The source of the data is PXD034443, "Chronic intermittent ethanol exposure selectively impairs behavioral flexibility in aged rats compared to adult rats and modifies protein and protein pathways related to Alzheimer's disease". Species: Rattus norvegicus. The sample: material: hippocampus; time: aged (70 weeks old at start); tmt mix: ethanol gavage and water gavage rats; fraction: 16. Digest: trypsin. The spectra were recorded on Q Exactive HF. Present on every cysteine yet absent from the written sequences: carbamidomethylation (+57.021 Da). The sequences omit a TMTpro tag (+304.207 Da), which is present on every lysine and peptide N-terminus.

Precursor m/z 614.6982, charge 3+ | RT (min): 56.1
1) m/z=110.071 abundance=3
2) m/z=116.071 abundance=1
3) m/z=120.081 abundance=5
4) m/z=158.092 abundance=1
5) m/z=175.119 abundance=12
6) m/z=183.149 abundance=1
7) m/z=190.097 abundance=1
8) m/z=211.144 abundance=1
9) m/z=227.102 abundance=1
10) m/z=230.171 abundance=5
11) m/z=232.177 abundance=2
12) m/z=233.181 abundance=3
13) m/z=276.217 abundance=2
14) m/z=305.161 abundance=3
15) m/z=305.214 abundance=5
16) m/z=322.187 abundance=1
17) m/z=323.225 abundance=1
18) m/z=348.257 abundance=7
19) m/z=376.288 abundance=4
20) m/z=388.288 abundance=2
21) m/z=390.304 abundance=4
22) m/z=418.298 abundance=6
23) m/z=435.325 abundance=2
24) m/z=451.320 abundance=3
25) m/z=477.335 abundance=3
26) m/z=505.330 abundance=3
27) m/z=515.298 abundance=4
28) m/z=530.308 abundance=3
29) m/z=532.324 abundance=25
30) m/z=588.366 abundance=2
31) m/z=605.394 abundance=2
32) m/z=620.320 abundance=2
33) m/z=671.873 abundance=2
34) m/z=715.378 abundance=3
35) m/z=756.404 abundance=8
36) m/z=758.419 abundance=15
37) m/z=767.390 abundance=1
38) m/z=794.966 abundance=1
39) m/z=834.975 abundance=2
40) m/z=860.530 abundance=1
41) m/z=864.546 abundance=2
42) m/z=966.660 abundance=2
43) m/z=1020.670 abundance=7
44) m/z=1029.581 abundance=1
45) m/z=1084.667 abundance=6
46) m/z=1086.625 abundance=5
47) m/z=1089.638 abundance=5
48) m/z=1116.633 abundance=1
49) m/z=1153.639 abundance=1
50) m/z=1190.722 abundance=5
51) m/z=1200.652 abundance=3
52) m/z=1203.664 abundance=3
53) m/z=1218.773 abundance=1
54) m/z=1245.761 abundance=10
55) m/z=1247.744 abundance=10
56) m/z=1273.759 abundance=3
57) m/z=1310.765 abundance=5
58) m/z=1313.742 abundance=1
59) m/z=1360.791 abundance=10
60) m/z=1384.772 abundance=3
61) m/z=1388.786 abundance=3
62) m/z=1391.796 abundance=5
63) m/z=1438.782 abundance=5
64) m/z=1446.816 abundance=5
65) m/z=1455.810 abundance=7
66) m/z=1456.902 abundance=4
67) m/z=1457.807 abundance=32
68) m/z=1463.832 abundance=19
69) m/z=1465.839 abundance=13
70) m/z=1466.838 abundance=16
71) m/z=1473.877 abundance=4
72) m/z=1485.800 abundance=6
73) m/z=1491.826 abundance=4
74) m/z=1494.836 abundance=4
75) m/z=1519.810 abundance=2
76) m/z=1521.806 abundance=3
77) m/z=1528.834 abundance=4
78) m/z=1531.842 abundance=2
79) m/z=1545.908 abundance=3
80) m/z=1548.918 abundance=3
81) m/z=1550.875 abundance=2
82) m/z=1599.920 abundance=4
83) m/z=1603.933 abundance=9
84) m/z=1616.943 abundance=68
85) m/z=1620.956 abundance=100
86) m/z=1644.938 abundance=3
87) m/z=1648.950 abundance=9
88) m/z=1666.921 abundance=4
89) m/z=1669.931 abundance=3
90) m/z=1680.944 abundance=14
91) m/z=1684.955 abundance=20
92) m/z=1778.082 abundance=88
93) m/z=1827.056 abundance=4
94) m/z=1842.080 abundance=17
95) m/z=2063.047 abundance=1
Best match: LSM[+15.9949]KPEPLFR [90%]
Calculated mass: 1841.0730 Da; Precursor error: -0.1 ppm; Backbone bonds with an ion: 7 of 9; Protein match: Microtubule-associated protein 1B (Map1b, P15205); Position in protein: 391-400; Order not fixed by the main ion series: P5-E6, P7-L8
Labelled peaks: immonium F = 120.081 | y1-17 = 158.092 | y1 = 175.119 | y2-17 = 305.161 | cleaved tag = 305.214 | y2 = 322.187 | a1 = 390.304 | b1 = 418.298 | a2 = 477.335 | b2 = 505.330 | y4-17 = 515.298 | y4 = 532.324 | b3-64 = 588.366 | y6 = 758.419 | b4-64 = 1020.670 | b4 = 1084.667 | y7 = 1190.722 | y8-64 = 1273.759 | b6 = 1310.765 | y9-64 = 1360.791 | b8-64 = 1456.902 | precursor = 1842.080